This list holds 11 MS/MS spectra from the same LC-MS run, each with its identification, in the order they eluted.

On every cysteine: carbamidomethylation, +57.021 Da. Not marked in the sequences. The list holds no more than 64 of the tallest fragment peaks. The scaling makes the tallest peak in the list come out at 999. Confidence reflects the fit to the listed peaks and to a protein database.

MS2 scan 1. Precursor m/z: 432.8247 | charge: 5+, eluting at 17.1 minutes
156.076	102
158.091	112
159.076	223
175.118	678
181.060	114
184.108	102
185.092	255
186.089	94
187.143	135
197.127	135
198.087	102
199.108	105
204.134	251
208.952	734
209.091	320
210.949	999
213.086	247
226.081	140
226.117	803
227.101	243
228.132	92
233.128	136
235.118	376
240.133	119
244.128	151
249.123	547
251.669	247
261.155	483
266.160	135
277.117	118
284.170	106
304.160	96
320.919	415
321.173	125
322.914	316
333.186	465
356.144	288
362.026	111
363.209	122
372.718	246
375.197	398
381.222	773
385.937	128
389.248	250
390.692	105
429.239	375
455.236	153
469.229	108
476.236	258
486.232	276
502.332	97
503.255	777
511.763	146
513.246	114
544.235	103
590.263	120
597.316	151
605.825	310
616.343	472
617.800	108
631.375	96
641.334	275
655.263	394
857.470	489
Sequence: FENAKDDLQNKPEEIKNK
Reliability: 0.90
Next best: none in contention
Explained intensity: 19%
Bond coverage: 6 of 17
Organism: Phaeodactylum tricornutum
What each peak is:
156.076	102	?
158.091	112	?
159.076	223	?
175.118	678	?
181.060	114	?
184.108	102	?
185.092	255	?
186.089	94	?
187.143	135	?
197.127	135	?
198.087	102	?
199.108	105	?
204.134	251	?
208.952	734	?
209.091	320	?
210.949	999	?
213.086	247	?
226.081	140	?
226.117	803	?
227.101	243	?
228.132	92	?
233.128	136	?
235.118	376	?
240.133	119	?
244.128	151	y(2)-NH3+
249.123	547	a(2)+
251.669	247	y(4)++
261.155	483	y(2)+
266.160	135	?
277.117	118	b(2)+
284.170	106	?
304.160	96	?
320.919	415	?
321.173	125	?
322.914	316	?
333.186	465	?
356.144	288	?
362.026	111	?
363.209	122	?
372.718	246	?
375.197	398	?
381.222	773	?
385.937	128	?
389.248	250	y(3)+
390.692	105	?
429.239	375	y(7)++
455.236	153	?
469.229	108	?
476.236	258	?
486.232	276	?
502.332	97	y(4)+
503.255	777	?
511.763	146	?
513.246	114	?
544.235	103	?
590.263	120	?
597.316	151	?
605.825	310	y(10)-NH3++
616.343	472	?
617.800	108	?
631.375	96	y(5)+
641.334	275	?
655.263	394	?
857.470	489	y(7)+

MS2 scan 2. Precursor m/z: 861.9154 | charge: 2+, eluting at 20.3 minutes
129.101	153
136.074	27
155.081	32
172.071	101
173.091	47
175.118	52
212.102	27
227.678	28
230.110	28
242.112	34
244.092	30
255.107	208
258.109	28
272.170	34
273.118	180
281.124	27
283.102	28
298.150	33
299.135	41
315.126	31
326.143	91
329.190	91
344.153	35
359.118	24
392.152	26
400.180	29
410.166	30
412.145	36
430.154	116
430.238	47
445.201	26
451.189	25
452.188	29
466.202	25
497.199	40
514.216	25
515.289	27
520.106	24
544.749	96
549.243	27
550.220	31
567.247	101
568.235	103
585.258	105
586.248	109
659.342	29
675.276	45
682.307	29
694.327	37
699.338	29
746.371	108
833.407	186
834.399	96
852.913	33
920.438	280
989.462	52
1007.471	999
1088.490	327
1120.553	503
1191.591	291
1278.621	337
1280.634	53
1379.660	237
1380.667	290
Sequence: GNTATSAISSSSTQTGPR
Reliability: 0.99
Next best: none in contention
Explained intensity: 71%
Bond coverage: 15 of 17
Organism: Phaeodactylum tricornutum
What each peak is:
129.101	153	?
136.074	27	?
155.081	32	int. GP
172.071	101	b(2)+
173.091	47	int. TA
175.118	52	y(1)+
212.102	27	int. TQ-H2O
227.678	28	?
230.110	28	int. TQ
242.112	34	?
244.092	30	?
255.107	208	b(3)-H2O+
258.109	28	?
272.170	34	y(2)+
273.118	180	b(3)+
281.124	27	?
283.102	28	?
298.150	33	?
299.135	41	?
315.126	31	?
326.143	91	b(4)-H2O+
329.190	91	y(3)+
344.153	35	b(4)+
359.118	24	?
392.152	26	?
400.180	29	?
410.166	30	?
412.145	36	?
430.154	116	?
430.238	47	y(4)+
445.201	26	b(5)+
451.189	25	?
452.188	29	?
466.202	25	?
497.199	40	?
514.216	25	?
515.289	27	?
520.106	24	?
544.749	96	?
549.243	27	?
550.220	31	?
567.247	101	?
568.235	103	?
585.258	105	b(7)-H2O+
586.248	109	b(7)-NH3+
659.342	29	y(6)+
675.276	45	?
682.307	29	?
694.327	37	?
699.338	29	?
746.371	108	y(7)+
833.407	186	y(8)+
834.399	96	?
852.913	33	p-H2O++
920.438	280	y(9)+
989.462	52	y(10)-H2O+
1007.471	999	y(10)+
1088.490	327	?
1120.553	503	y(11)+
1191.591	291	y(12)+
1278.621	337	y(13)+
1280.634	53	?
1379.660	237	y(14)+
1380.667	290	y(14)+ iso1

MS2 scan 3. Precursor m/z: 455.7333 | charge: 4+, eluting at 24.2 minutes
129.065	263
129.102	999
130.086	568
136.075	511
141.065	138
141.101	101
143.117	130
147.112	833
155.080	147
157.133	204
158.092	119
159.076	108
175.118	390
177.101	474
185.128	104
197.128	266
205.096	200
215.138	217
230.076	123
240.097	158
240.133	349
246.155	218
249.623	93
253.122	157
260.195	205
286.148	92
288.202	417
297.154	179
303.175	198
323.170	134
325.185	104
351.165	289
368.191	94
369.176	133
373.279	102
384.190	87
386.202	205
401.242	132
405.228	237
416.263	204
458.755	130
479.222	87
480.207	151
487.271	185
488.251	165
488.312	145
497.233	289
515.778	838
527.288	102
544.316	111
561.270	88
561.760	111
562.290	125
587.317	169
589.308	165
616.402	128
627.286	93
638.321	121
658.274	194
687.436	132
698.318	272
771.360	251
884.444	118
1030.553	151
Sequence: EKEQAGFGGDNAKDIIK
Reliability: 0.99
Next best: none in contention
Explained intensity: 43%
Bond coverage: 11 of 16
Organism: Phaeodactylum tricornutum
What each peak is:
129.065	263	?
129.102	999	y(1)-H2O+
130.086	568	y(1)-NH3+
136.075	511	?
141.065	138	?
141.101	101	?
143.117	130	?
147.112	833	y(1)+
155.080	147	?
157.133	204	?
158.092	119	?
159.076	108	?
175.118	390	?
177.101	474	?
185.128	104	?
197.128	266	?
205.096	200	?
215.138	217	?
230.076	123	int. GGD
240.097	158	?
240.133	349	b(2)-H2O+
246.155	218	?
249.623	93	?
253.122	157	?
260.195	205	y(2)+
286.148	92	?
288.202	417	?
297.154	179	?
303.175	198	?
323.170	134	?
325.185	104	y(9)+++
351.165	289	?
368.191	94	int. KEQ-H2O
369.176	133	b(3)-H2O+
373.279	102	y(3)+
384.190	87	?
386.202	205	int. KEQ
401.242	132	y(7)++
405.228	237	?
416.263	204	?
458.755	130	y(8)++
479.222	87	?
480.207	151	?
487.271	185	y(9)++
488.251	165	?
488.312	145	y(4)+
497.233	289	b(4)-H2O+
515.778	838	y(10)++
527.288	102	?
544.316	111	?
561.270	88	?
561.760	111	?
562.290	125	?
587.317	169	?
589.308	165	y(11)++
616.402	128	y(5)+
627.286	93	?
638.321	121	?
658.274	194	?
687.436	132	y(6)+
698.318	272	?
771.360	251	?
884.444	118	?
1030.553	151	y(10)+

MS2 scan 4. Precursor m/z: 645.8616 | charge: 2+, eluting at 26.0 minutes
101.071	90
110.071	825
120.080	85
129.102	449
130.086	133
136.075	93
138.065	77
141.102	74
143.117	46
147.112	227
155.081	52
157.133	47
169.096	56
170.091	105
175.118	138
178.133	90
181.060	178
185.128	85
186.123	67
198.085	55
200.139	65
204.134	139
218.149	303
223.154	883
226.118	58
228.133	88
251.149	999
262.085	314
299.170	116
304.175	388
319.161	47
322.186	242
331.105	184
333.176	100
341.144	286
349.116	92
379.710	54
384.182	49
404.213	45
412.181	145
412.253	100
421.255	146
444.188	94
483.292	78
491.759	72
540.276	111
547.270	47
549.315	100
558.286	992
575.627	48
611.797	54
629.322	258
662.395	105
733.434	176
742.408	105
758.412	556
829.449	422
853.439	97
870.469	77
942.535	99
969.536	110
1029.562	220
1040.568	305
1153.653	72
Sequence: HLAVQLAPGADAK
Reliability: 0.99
Next best: none in contention
Explained intensity: 71%
Bond coverage: 11 of 12
Organism: Phaeodactylum tricornutum
What each peak is:
101.071	90	imm Q
110.071	825	imm H
120.080	85	?
129.102	449	y(1)-H2O+
130.086	133	y(1)-NH3+
136.075	93	?
138.065	77	?
141.102	74	int. AP-CO
143.117	46	?
147.112	227	y(1)+
155.081	52	int. PG
157.133	47	int. LA-CO
169.096	56	int. AP
170.091	105	?
175.118	138	?
178.133	90	?
181.060	178	?
185.128	85	int. LA
186.123	67	?
198.085	55	?
200.139	65	y(2)-H2O+
204.134	139	?
218.149	303	y(2)+
223.154	883	a(2)+
226.118	58	int. APG
228.133	88	int. VQ
251.149	999	b(2)+
262.085	314	?
299.170	116	int. AVQ
304.175	388	b(3)-H2O+
319.161	47	?
322.186	242	b(3)+
331.105	184	?
333.176	100	y(3)+
341.144	286	int. PGAD
349.116	92	?
379.710	54	?
384.182	49	?
404.213	45	y(4)+
412.181	145	int. PGADA
412.253	100	int. LAVQ
421.255	146	b(4)+
444.188	94	?
483.292	78	?
491.759	72	?
540.276	111	y(6)-H2O+
547.270	47	?
549.315	100	b(5)+
558.286	992	y(6)+
575.627	48	?
611.797	54	?
629.322	258	y(7)+
662.395	105	b(6)+
733.434	176	b(7)+
742.408	105	y(8)+
758.412	556	?
829.449	422	?
853.439	97	y(9)-NH3+
870.469	77	y(9)+
942.535	99	?
969.536	110	y(10)+
1029.562	220	?
1040.568	305	y(11)+
1153.653	72	y(12)+
Probable co-eluting peptide: NM[Oxidation]SIAPSAGAISR/2 at m/z 645.83, with y(1)+ = 175.118, b(2)+ = 262.085, b(3)+ = 349.116, y(8)+ = 758.412, y(9)+ = 829.449, y(10)+ = 942.535, y(11)+ = 1029.562

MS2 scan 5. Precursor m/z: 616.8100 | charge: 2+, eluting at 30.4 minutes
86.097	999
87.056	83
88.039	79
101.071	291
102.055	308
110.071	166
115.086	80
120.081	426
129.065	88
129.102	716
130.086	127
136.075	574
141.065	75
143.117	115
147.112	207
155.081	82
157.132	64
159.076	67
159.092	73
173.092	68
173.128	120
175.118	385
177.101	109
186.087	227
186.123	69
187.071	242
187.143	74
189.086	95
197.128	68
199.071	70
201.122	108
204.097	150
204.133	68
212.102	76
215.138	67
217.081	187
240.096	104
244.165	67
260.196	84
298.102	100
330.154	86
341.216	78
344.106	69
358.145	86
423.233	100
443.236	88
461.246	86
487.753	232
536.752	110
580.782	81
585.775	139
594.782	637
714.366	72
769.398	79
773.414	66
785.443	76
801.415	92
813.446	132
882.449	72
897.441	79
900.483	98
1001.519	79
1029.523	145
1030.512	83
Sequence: IDDRITVSEQG
Reliability: 0.90
Next best: none in contention
Explained intensity: 28%
Bond coverage: 4 of 10
Organism: Phaeodactylum tricornutum
What each peak is:
86.097	999	imm L/I
87.056	83	?
88.039	79	imm D
101.071	291	imm Q
102.055	308	imm E
110.071	166	?
115.086	80	?
120.081	426	?
129.065	88	?
129.102	716	?
130.086	127	?
136.075	574	?
141.065	75	?
143.117	115	?
147.112	207	?
155.081	82	?
157.132	64	?
159.076	67	?
159.092	73	?
173.092	68	?
173.128	120	?
175.118	385	?
177.101	109	?
186.087	227	y(2)-H2O+
186.123	69	?
187.071	242	y(2)-NH3+
187.143	74	?
189.086	95	?
197.128	68	?
199.071	70	?
201.122	108	a(2)+
204.097	150	y(2)+
204.133	68	?
212.102	76	?
215.138	67	?
217.081	187	?
240.096	104	?
244.165	67	?
260.196	84	?
298.102	100	?
330.154	86	?
341.216	78	?
344.106	69	?
358.145	86	?
423.233	100	?
443.236	88	?
461.246	86	?
487.753	232	?
536.752	110	?
580.782	81	?
585.775	139	?
594.782	637	?
714.366	72	b(6)+
769.398	79	?
773.414	66	?
785.443	76	?
801.415	92	?
813.446	132	b(7)+
882.449	72	?
897.441	79	?
900.483	98	b(8)+
1001.519	79	?
1029.523	145	b(9)+
1030.512	83	?

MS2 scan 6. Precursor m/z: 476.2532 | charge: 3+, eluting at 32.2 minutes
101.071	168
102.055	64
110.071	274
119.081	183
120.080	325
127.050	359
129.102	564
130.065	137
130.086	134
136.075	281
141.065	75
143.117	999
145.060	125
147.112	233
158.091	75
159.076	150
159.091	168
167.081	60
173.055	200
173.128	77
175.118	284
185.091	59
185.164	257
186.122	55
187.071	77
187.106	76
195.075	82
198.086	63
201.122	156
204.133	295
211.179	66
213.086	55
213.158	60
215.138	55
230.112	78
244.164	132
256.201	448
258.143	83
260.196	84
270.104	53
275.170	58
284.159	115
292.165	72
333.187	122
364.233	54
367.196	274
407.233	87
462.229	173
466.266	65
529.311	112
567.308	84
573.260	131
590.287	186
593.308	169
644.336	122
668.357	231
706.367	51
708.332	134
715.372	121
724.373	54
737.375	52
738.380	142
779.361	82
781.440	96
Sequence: ILHSSWLQESAR
Reliability: 0.99
Next best: none in contention
Explained intensity: 18%
Bond coverage: 6 of 11
Organism: Phaeodactylum tricornutum
What each peak is:
101.071	168	imm Q
102.055	64	imm E
110.071	274	imm H
119.081	183	?
120.080	325	?
127.050	359	?
129.102	564	?
130.065	137	?
130.086	134	?
136.075	281	?
141.065	75	?
143.117	999	?
145.060	125	?
147.112	233	?
158.091	75	y(1)-NH3+
159.076	150	?
159.091	168	imm W
167.081	60	?
173.055	200	?
173.128	77	?
175.118	284	y(1)+
185.091	59	?
185.164	257	?
186.122	55	?
187.071	77	?
187.106	76	?
195.075	82	?
198.086	63	?
201.122	156	?
204.133	295	?
211.179	66	?
213.086	55	?
213.158	60	?
215.138	55	?
230.112	78	?
244.164	132	?
256.201	448	?
258.143	83	?
260.196	84	?
270.104	53	?
275.170	58	?
284.159	115	?
292.165	72	?
333.187	122	y(3)+
364.233	54	b(3)+
367.196	274	?
407.233	87	?
462.229	173	y(4)+
466.266	65	?
529.311	112	?
567.308	84	?
573.260	131	y(5)-NH3+
590.287	186	y(5)+
593.308	169	?
644.336	122	?
668.357	231	?
706.367	51	b(6)-H2O+
708.332	134	?
715.372	121	?
724.373	54	b(6)+
737.375	52	?
738.380	142	?
779.361	82	?
781.440	96	?

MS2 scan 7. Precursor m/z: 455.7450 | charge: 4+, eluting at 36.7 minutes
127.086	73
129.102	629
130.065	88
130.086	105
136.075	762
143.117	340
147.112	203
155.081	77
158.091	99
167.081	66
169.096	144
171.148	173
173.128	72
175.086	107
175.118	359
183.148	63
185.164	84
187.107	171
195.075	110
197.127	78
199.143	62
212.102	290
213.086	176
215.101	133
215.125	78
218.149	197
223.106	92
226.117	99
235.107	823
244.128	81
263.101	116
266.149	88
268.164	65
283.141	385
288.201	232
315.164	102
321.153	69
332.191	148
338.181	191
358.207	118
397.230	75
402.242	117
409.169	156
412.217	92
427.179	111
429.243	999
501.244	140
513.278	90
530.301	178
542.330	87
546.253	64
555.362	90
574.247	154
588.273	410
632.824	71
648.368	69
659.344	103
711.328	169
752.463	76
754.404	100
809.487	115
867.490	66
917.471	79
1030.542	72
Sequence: VDFYDDKKGPLIPNAK
Reliability: 0.99
Next best: none in contention
Explained intensity: 40%
Bond coverage: 9 of 15
Organism: Phaeodactylum tricornutum
What each peak is:
127.086	73	?
129.102	629	y(1)-H2O+
130.065	88	?
130.086	105	y(1)-NH3+
136.075	762	imm Y
143.117	340	?
147.112	203	y(1)+
155.081	77	?
158.091	99	?
167.081	66	?
169.096	144	?
171.148	173	?
173.128	72	?
175.086	107	?
175.118	359	?
183.148	63	?
185.164	84	?
187.107	171	a(2)+
195.075	110	?
197.127	78	?
199.143	62	?
212.102	290	?
213.086	176	?
215.101	133	b(2)+
215.125	78	y(4)++
218.149	197	y(2)+
223.106	92	?
226.117	99	?
235.107	823	?
244.128	81	?
263.101	116	?
266.149	88	?
268.164	65	int. GPL
283.141	385	int. PNA
288.201	232	?
315.164	102	y(3)-NH3+
321.153	69	?
332.191	148	y(3)+
338.181	191	?
358.207	118	?
397.230	75	?
402.242	117	?
409.169	156	?
412.217	92	y(4)-NH3+
427.179	111	?
429.243	999	y(4)+
501.244	140	?
513.278	90	?
530.301	178	?
542.330	87	y(5)+
546.253	64	?
555.362	90	?
574.247	154	?
588.273	410	?
632.824	71	?
648.368	69	y(12)++
659.344	103	?
711.328	169	?
752.463	76	y(7)+
754.404	100	?
809.487	115	y(8)+
867.490	66	?
917.471	79	?
1030.542	72	?

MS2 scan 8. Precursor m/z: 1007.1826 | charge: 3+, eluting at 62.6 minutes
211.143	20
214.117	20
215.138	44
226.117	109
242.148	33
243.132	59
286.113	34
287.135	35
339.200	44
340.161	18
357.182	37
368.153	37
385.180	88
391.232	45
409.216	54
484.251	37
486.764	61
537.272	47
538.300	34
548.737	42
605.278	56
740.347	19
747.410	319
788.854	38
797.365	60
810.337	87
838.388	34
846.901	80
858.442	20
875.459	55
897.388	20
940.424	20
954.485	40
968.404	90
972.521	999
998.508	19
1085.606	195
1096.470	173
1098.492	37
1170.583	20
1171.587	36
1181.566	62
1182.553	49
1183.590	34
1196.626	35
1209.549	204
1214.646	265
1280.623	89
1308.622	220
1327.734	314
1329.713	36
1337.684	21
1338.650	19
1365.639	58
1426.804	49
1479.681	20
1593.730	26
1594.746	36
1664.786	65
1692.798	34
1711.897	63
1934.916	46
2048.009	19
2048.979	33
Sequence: MRETYESAQLVGNNVIELPQPLQYAR
Reliability: 0.99
Next best: none in contention
Explained intensity: 88%
Bond coverage: 17 of 25
Organism: Phaeodactylum tricornutum
What each peak is:
211.143	20	int. LP
214.117	20	int. NV
215.138	44	int. IE-CO
226.117	109	int. PQ
242.148	33	int. QL
243.132	59	int. IE
286.113	34	int. GNN
287.135	35	int. SAQ
339.200	44	int. LPQ
340.161	18	?
357.182	37	?
368.153	37	?
385.180	88	int. VGNN
391.232	45	?
409.216	54	y(3)+
484.251	37	?
486.764	61	y(8)++
537.272	47	y(4)+
538.300	34	?
548.737	42	b(9)++
605.278	56	b(10)++
740.347	19	b(13)++
747.410	319	y(6)+
788.854	38	b(14)-NH3++
797.365	60	b(14)++
810.337	87	b(6)+
838.388	34	b(15)-NH3++
846.901	80	b(15)++
858.442	20	y(7)-NH3+
875.459	55	y(7)+
897.388	20	b(7)+
940.424	20	?
954.485	40	?
968.404	90	b(8)+
972.521	999	y(8)+
998.508	19	?
1085.606	195	y(9)+
1096.470	173	b(9)+
1098.492	37	?
1170.583	20	?
1171.587	36	?
1181.566	62	?
1182.553	49	?
1183.590	34	?
1196.626	35	y(10)-H2O+
1209.549	204	b(10)+
1214.646	265	y(10)+
1280.623	89	a(11)+
1308.622	220	b(11)+
1327.734	314	y(11)+
1329.713	36	?
1337.684	21	?
1338.650	19	?
1365.639	58	b(12)+
1426.804	49	y(12)+
1479.681	20	b(13)+
1593.730	26	b(14)+
1594.746	36	b(14)+ iso1
1664.786	65	a(15)+
1692.798	34	b(15)+
1711.897	63	y(15)+
1934.916	46	b(17)+
2048.009	19	b(18)+
2048.979	33	?

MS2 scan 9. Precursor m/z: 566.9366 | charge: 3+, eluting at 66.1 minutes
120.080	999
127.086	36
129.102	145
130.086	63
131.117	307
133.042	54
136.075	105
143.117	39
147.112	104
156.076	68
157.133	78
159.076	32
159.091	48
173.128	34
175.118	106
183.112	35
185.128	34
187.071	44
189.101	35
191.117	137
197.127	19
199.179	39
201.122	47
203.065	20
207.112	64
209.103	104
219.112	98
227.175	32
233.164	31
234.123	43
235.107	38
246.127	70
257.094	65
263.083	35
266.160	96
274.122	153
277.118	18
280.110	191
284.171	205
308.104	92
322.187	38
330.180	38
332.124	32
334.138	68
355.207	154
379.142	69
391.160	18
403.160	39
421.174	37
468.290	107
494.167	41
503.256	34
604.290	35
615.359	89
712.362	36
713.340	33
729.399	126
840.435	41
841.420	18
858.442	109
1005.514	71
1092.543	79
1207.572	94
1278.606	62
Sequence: LCFADSFENFLAHK
Reliability: 0.99
Next best: none in contention
Explained intensity: 76%
Bond coverage: 12 of 13
Organism: Phaeodactylum tricornutum
What each peak is:
120.080	999	imm F
127.086	36	?
129.102	145	y(1)-H2O+
130.086	63	y(1)-NH3+
131.117	307	?
133.042	54	imm C(cam)
136.075	105	?
143.117	39	?
147.112	104	y(1)+
156.076	68	?
157.133	78	int. LA-CO
159.076	32	int. AD-CO
159.091	48	?
173.128	34	?
175.118	106	?
183.112	35	?
185.128	34	int. LA
187.071	44	int. AD
189.101	35	?
191.117	137	int. FA-CO
197.127	19	?
199.179	39	?
201.122	47	?
203.065	20	int. DS
207.112	64	int. SF-CO
209.103	104	int. AH
219.112	98	int. FA
227.175	32	?
233.164	31	?
234.123	43	?
235.107	38	int. SF
246.127	70	a(2)+
257.094	65	?
263.083	35	?
266.160	96	y(2)-H2O+
274.122	153	b(2)+
277.118	18	int. FE
280.110	191	int. CF-CO
284.171	205	y(2)+
308.104	92	int. CF
322.187	38	int. LAH
330.180	38	?
332.124	32	?
334.138	68	int. FAD
355.207	154	y(3)+
379.142	69	int. CFA
391.160	18	int. FEN
403.160	39	?
421.174	37	?
468.290	107	y(4)+
494.167	41	int. CFAD
503.256	34	y(8)++
604.290	35	y(10)++
615.359	89	y(5)+
712.362	36	?
713.340	33	y(12)++
729.399	126	y(6)+
840.435	41	y(7)-H2O+
841.420	18	y(7)-NH3+
858.442	109	y(7)+
1005.514	71	y(8)+
1092.543	79	y(9)+
1207.572	94	y(10)+
1278.606	62	y(11)+

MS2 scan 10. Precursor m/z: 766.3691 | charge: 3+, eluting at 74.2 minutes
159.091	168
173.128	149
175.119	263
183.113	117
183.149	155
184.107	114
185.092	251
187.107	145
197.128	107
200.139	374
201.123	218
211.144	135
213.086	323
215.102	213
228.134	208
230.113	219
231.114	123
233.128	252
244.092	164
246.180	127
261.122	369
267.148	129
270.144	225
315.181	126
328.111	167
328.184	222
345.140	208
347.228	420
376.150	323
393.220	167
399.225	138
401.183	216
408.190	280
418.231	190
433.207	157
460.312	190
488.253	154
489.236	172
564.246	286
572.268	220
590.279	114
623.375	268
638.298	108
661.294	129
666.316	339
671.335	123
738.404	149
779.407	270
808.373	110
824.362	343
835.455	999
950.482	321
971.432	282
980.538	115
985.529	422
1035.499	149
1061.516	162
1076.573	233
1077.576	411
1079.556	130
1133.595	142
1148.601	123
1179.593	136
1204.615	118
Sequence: YPTAMPYFFTQDPDYITVK
Reliability: 0.99
Next best: none in contention
Explained intensity: 47%
Bond coverage: 14 of 18
Organism: Phaeodactylum tricornutum
What each peak is:
159.091	168	?
173.128	149	?
175.119	263	?
183.113	117	?
183.149	155	?
184.107	114	?
185.092	251	?
187.107	145	?
197.128	107	?
200.139	374	?
201.123	218	?
211.144	135	?
213.086	323	?
215.102	213	?
228.134	208	?
230.113	219	?
231.114	123	?
233.128	252	a(2)+
244.092	164	?
246.180	127	y(2)+
261.122	369	b(2)+
267.148	129	?
270.144	225	int. PTA
315.181	126	?
328.111	167	int. DPD
328.184	222	?
345.140	208	int. TQD
347.228	420	y(3)+
376.150	323	int. PDY
393.220	167	?
399.225	138	?
401.183	216	int. PTAM
408.190	280	int. PYF
418.231	190	y(7)++
433.207	157	b(4)+
460.312	190	y(4)+
488.253	154	?
489.236	172	int. PDYI
564.246	286	b(5)+
572.268	220	?
590.279	114	int. PDYIT
623.375	268	y(5)+
638.298	108	?
661.294	129	b(6)+
666.316	339	?
671.335	123	?
738.404	149	y(6)+
779.407	270	?
808.373	110	?
824.362	343	b(7)+
835.455	999	y(7)+
950.482	321	y(8)+
971.432	282	b(8)+
980.538	115	?
985.529	422	?
1035.499	149	?
1061.516	162	y(9)-NH3+
1076.573	233	?
1077.576	411	?
1079.556	130	?
1133.595	142	?
1148.601	123	?
1179.593	136	y(10)+
1204.615	118	?

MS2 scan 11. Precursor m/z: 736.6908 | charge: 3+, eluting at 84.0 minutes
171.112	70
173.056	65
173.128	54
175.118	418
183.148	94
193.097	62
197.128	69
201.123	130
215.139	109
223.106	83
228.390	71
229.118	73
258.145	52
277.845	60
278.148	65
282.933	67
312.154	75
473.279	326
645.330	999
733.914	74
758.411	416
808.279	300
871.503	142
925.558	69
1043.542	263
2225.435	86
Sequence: VDITTPEDYMGDILGDINAR
Reliability: 0.90
Next best: none in contention
Explained intensity: 72%
Bond coverage: 6 of 19
Organism: Phaeodactylum tricornutum
What each peak is:
171.112	70	int. LG
173.056	65	int. GD
173.128	54	?
175.118	418	y(1)+
183.148	94	?
193.097	62	?
197.128	69	int. IT-H2O
201.123	130	int. DI-CO
215.139	109	int. IT
223.106	83	?
228.390	71	?
229.118	73	int. DI
258.145	52	?
277.845	60	?
278.148	65	?
282.933	67	?
312.154	75	?
473.279	326	y(4)+
645.330	999	y(6)+
733.914	74	?
758.411	416	y(7)+
808.279	300	?
871.503	142	y(8)+
925.558	69	?
1043.542	263	y(10)+
2225.435	86	?

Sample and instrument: Sample species: Phaeodactylum tricornutum. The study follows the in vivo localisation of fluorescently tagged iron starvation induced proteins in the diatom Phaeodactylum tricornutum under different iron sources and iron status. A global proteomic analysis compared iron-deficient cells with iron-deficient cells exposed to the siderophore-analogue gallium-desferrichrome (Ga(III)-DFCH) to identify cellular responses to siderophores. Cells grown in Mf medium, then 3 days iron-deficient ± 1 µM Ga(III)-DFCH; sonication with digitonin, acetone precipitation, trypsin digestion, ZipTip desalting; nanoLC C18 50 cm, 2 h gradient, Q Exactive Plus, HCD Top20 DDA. Conditions of this sample: material: cells. The sample was digested using trypsin. Measured on Q Exactive Plus.